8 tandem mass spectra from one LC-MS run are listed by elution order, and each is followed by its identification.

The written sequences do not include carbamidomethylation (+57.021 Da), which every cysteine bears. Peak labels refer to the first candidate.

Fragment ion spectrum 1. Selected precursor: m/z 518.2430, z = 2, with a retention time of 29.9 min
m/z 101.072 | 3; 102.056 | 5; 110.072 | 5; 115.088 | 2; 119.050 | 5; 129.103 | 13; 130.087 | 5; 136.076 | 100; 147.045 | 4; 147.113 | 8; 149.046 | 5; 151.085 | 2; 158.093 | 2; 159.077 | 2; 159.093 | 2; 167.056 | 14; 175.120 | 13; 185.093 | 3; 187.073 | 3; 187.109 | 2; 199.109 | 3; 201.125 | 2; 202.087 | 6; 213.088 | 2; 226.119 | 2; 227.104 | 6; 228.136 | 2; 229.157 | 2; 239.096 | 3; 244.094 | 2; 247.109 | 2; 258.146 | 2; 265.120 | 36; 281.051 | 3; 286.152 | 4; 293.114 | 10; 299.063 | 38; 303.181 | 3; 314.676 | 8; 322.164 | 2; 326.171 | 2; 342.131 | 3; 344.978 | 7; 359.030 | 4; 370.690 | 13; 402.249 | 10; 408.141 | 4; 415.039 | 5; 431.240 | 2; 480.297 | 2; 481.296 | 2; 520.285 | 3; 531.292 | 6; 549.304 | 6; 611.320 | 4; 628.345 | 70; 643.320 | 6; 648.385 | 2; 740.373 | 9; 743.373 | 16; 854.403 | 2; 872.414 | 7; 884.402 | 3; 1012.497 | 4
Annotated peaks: 175.120 [y1]; 303.181 [y2]; 402.249 [y3]; 531.292 [y4]; 628.345 [y5]; 314.676 [y5(2+)]; 743.373 [y6]; 872.414 [y7]; 293.114 [b2]; 408.141 [b3]; 158.093 [y1-17]; 286.152 [y2-17]; 611.320 [y5-17]; 854.403 [y7-18]; 265.120 [a2]; 185.093 [DP-28 internal]; 199.109 [PE-28 internal]; 213.088 [DP internal]; 227.104 [PE internal]; 228.136 [VQ internal]; 326.171 [PEV internal]; 342.131 [EDP internal]; 101.072 [Q immonium]; 102.056 [E immonium]; 136.076 [Y immonium]
Best hit: YEDPEVQR - 99%
PTMs: none; Calculated monoisotopic mass: 1034.4669 Da; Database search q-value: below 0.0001; Observed mass: 1034.471 Da

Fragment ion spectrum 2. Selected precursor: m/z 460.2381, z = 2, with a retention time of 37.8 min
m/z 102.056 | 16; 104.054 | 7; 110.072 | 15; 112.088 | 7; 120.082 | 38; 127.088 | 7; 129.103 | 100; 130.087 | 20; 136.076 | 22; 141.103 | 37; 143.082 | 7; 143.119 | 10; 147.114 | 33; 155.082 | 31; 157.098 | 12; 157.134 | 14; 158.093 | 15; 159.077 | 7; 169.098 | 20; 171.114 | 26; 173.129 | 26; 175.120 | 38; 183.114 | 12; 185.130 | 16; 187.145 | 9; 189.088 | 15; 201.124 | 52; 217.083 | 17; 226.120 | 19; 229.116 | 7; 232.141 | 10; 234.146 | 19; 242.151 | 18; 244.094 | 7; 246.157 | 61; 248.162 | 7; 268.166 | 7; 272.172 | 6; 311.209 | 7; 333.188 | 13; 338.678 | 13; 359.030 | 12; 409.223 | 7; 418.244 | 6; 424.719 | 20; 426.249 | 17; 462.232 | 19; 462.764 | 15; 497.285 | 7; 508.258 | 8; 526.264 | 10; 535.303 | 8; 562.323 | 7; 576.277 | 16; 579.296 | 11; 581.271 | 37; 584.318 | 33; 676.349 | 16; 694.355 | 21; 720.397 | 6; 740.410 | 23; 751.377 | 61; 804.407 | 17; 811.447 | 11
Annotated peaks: 175.120 [y1]; 246.157 [y2]; 581.271 [y5]; 694.355 [y6]; 751.377 [y7]; 424.719 [y8(2+)]; 169.098 [b2]; 226.120 [b3]; 158.093 [y1-17]; 676.349 [y6-18]; 338.678 [y6-18(2+)]; 141.103 [a2]; 268.166 [PGL internal]; 112.088 [R-17 immonium]; 136.076 [Y immonium]
Best hit: APGLGYDAR - 99%
PTMs: none; Calculated monoisotopic mass: 918.4559 Da; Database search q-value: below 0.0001; Observed mass: 918.462 Da

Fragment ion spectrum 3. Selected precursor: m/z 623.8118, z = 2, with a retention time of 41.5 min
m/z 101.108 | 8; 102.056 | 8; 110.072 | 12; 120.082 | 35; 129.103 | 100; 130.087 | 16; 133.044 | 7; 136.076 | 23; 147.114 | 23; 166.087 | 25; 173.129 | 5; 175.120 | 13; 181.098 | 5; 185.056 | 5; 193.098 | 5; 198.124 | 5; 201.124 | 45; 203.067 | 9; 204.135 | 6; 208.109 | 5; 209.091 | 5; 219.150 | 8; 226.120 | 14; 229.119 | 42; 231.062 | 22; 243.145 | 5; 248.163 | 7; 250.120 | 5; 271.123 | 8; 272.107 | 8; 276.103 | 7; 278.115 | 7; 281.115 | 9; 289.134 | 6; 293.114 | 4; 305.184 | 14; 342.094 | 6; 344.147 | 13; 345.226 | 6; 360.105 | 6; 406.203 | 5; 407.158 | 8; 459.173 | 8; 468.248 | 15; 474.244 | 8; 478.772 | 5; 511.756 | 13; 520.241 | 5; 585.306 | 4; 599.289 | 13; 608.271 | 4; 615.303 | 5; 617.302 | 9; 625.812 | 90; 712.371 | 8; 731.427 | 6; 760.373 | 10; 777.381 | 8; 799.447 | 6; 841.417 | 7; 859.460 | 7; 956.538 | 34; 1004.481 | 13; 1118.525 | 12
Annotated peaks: 147.114 [y1]; 248.163 [y2]; 305.184 [y3]; 468.248 [y4]; 599.289 [y5]; 712.371 [y6]; 841.417 [y7]; 1004.481 [y8]; 1118.525 [y9]; 243.145 [b2]; 129.103 [y1-18]; 130.087 [y1-17]; 226.120 [b2-17]; 101.108 [a1]; 615.303 [precursor-17(2+)]; 407.158 [NYE internal]; 520.241 [NYEI internal]; 102.056 [E immonium]; 136.076 [Y immonium]
Best hit: KNYEIMYGTK - 99%
PTMs: none; Calculated monoisotopic mass: 1245.6064 Da; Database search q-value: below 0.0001; Observed mass: 1245.609 Da

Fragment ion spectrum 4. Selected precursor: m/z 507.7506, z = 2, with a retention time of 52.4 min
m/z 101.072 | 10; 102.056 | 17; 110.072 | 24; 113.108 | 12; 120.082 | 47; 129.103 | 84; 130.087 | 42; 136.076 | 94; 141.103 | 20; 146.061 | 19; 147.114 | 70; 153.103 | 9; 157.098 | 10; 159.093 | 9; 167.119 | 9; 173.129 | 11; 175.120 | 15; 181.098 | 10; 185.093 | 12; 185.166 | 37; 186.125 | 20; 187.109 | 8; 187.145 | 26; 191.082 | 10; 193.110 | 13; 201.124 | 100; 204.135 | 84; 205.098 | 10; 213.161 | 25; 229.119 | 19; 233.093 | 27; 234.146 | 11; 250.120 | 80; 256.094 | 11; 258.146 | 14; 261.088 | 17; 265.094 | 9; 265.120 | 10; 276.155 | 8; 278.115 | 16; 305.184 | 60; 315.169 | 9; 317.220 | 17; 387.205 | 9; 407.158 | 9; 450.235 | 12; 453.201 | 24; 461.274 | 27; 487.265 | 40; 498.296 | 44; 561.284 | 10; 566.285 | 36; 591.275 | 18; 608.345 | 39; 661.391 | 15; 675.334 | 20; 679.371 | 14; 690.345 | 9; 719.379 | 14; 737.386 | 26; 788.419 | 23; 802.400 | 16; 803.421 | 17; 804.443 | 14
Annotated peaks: 147.114 [y1]; 204.135 [y2]; 305.184 [y3]; 461.274 [y5]; 608.345 [y6]; 737.386 [y7]; 278.115 [b2]; 407.158 [b3]; 129.103 [y1-18]; 130.087 [y1-17]; 186.125 [y2-18]; 187.109 [y2-17]; 719.379 [y7-18]; 261.088 [b2-17]; 250.120 [a2]; 258.146 [GVT internal]; 315.169 [GVTG internal]; 102.056 [E immonium]; 120.082 [F immonium]; 136.076 [Y immonium]
Best hit: NYEFGVTGK - 99%
PTMs: none; Calculated monoisotopic mass: 1013.4818 Da; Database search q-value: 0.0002; Observed mass: 1013.487 Da

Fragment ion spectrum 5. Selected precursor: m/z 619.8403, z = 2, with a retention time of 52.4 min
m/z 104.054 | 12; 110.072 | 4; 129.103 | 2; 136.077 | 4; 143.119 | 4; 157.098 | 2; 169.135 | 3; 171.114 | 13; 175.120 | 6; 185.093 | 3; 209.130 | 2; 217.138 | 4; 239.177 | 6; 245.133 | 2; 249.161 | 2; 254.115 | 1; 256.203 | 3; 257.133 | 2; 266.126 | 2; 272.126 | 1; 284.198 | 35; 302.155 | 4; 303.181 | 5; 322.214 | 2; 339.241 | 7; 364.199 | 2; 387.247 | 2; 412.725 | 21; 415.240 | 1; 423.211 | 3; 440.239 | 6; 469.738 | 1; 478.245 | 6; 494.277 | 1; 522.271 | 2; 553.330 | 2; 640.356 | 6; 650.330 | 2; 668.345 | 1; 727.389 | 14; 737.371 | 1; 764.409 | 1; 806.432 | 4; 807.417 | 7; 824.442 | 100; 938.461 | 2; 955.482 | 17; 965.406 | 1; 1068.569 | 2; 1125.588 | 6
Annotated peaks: 175.120 [y1]; 303.181 [y2]; 440.239 [y3]; 553.330 [y4]; 640.356 [y5]; 727.389 [y6]; 364.199 [y6(2+)]; 824.442 [y7]; 412.725 [y7(2+)]; 955.482 [y8]; 478.245 [y8(2+)]; 1068.569 [y9]; 1125.588 [y10]; 171.114 [b2]; 284.198 [b3]; 415.240 [b4]; 423.211 [y3-17]; 806.432 [y7-18]; 807.417 [y7-17]; 938.461 [y8-17]; 668.345 [b7-18]; 143.119 [a2]; 256.203 [a3]; 387.247 [a4]; 157.098 [PS-28 internal]; 185.093 [PS internal]; 217.138 [IM-28 internal]; 245.133 [IM internal]; 254.115 [PSS-18 internal]; 266.126 [HQ internal]; 272.126 [PSS internal]; 302.155 [GIM internal]; 522.271 [PSSIH internal]; 650.330 [PSSIHQ internal]; 104.054 [M immonium]; 110.072 [H immonium]
Best hit: IGIMPSSIHQR - 99%
PTMs: none; Calculated monoisotopic mass: 1237.6601 Da; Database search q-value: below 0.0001; Observed mass: 1237.666 Da

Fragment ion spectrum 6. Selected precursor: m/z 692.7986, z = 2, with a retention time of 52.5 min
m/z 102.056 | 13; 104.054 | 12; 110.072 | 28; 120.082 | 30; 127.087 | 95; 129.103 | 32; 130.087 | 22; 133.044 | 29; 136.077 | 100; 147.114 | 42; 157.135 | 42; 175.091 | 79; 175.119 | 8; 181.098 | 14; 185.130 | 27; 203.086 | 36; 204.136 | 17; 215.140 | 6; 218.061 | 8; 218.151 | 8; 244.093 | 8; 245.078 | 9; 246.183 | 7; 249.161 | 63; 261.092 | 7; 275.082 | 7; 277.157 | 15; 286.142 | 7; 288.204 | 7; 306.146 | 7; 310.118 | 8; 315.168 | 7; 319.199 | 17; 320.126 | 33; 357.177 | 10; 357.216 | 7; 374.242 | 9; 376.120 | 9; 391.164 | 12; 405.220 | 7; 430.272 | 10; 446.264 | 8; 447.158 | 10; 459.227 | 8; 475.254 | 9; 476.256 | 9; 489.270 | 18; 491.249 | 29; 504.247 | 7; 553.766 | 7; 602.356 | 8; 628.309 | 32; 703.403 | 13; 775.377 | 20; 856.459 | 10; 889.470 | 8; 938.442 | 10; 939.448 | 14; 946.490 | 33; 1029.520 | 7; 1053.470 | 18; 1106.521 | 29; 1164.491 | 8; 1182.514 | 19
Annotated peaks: 147.114 [y1]; 218.151 [y2]; 319.199 [y3]; 491.249 [y5]; 628.309 [y6]; 775.377 [y7]; 938.442 [y8]; 1053.470 [y9]; 1182.514 [y10]; 203.086 [b2]; 447.158 [b4]; 129.103 [y1-18]; 130.087 [y1-17]; 306.146 [y6-17(2+)]; 175.091 [a2]; 245.078 [ED internal]; 261.092 [ME internal]; 310.118 [HGD internal]; 376.120 [MED internal]; 102.056 [E immonium]; 104.054 [M immonium]; 110.072 [H immonium]; 120.082 [F immonium]; 136.077 [Y immonium]
Best hit: AMEDYFHGDTAK - 99%
PTMs: none; Calculated monoisotopic mass: 1383.5765 Da; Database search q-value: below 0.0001; Observed mass: 1383.583 Da
Likely co-fragmented peptide: IYCGGETIDQVK/2 at m/z 691.84, with 246.183 [y2]; 277.157 [b2]; 374.242 [y3]; 489.270 [y4]; 602.356 [y5]; 703.403 [y6]; 889.470 [y8]; 946.490 [y9]; 1106.521 [y10]

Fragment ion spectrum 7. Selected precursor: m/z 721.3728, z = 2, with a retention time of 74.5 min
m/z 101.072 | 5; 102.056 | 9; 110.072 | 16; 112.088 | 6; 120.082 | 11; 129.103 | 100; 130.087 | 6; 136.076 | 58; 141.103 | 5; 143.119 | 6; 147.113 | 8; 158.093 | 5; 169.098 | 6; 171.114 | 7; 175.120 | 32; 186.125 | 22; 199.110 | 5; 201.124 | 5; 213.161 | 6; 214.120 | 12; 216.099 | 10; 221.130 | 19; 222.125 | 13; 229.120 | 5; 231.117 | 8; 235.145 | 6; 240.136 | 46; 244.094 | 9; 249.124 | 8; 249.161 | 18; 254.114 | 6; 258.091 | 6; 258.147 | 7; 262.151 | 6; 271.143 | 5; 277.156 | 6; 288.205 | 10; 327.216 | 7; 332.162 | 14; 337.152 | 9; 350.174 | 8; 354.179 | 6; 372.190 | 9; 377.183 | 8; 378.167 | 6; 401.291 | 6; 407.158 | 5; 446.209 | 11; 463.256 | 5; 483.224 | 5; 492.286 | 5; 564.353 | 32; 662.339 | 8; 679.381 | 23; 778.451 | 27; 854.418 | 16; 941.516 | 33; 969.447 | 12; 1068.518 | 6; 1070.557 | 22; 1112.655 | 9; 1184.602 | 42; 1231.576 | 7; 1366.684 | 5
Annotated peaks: 175.120 [y1]; 288.205 [y2]; 401.291 [y3]; 564.353 [y4]; 679.381 [y5]; 778.451 [y6]; 941.516 [y7]; 1070.557 [y8]; 1184.602 [y9]; 258.147 [b2]; 372.190 [b3]; 158.093 [y1-17]; 240.136 [b2-18]; 354.179 [b3-18]; 483.224 [b4-18]; 102.056 [a1]; 216.099 [NE-28 internal]; 244.094 [NE internal]; 249.161 [YI-28 internal]; 277.156 [YI internal]; 378.167 [YVD internal]; 407.158 [NEY internal]; 112.088 [R-17 immonium]; 136.076 [Y immonium]
Best hit: EKNEYVDYIIR - 99%
PTMs: none; Calculated monoisotopic mass: 1440.7249 Da; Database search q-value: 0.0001; Observed mass: 1440.731 Da

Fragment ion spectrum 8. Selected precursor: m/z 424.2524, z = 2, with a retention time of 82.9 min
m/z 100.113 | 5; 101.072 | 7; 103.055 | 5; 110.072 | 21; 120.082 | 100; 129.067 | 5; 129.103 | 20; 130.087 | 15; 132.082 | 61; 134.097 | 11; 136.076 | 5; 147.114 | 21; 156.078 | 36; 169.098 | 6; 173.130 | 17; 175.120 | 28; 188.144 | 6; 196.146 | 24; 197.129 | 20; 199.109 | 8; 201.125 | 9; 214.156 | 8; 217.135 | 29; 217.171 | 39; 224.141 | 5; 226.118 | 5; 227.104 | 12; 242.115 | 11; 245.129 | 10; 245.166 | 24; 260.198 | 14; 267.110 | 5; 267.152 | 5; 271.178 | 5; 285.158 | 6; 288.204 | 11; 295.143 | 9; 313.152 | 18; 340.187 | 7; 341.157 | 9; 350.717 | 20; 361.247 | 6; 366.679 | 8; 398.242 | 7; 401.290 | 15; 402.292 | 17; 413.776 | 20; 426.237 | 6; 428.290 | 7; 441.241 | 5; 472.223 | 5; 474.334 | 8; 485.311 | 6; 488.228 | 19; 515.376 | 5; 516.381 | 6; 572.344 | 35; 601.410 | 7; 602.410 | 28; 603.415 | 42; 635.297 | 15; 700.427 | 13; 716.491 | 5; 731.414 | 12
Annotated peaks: 147.114 [y1]; 260.198 [y2]; 361.247 [y3]; 474.334 [y4]; 700.427 [y6]; 350.717 [y6(2+)]; 245.129 [b2]; 129.103 [y1-18]; 130.087 [y1-17]; 217.135 [a2]; 340.187 [PEL internal]; 120.082 [F immonium]
Best hit: FPELTLK - 99%
PTMs: none; Calculated monoisotopic mass: 846.4851 Da; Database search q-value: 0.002; Observed mass: 846.490 Da

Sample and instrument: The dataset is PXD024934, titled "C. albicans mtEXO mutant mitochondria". The sample was taken from Candida albicans. Recorded for this sample: material: isolated mitochondria; extract: FASP trypsin digest. Peptides were produced with trypsin as the protease. The instrument in this experiment was LTQ Orbitrap Elite; ions were fragmented by HCD.